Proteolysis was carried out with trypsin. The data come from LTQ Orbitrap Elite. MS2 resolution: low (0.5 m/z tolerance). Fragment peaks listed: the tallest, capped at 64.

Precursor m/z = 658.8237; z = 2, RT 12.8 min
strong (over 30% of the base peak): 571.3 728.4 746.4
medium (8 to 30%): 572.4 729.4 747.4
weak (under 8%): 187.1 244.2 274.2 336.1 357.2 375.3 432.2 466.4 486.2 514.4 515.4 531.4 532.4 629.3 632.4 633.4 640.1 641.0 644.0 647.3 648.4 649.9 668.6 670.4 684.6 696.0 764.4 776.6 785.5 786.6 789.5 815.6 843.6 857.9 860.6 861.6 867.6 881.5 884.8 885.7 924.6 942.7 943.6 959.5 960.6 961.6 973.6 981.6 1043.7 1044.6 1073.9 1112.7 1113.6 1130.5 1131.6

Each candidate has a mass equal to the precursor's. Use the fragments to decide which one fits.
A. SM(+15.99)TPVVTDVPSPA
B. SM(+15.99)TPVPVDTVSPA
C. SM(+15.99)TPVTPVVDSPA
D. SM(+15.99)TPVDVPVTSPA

D. Looking at matched b and y ions, we get 9 for A, 12 for B, 11 for C and 16 for D.

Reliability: 99%
Labelled peaks: y2 (187.1); y3 (274.2); b3 (336.1); y4-H2O (357.2); y4 (375.3); b5-H2O (514.4); b5 (532.4); y6 (571.3); y6 isotope (572.4); b6 (647.3); b6 isotope (648.4); y7 (670.4); b7-H2O (728.4); b7-H2O isotope (729.4); b7 (746.4); b7 isotope (747.4); y8 (785.5); y8 isotope (786.6); y10 (981.6); b10 (1043.7); b10 isotope (1044.6); b11-H2O (1112.7); b11-H2O isotope (1113.6); b11 (1130.5); b11 isotope (1131.6)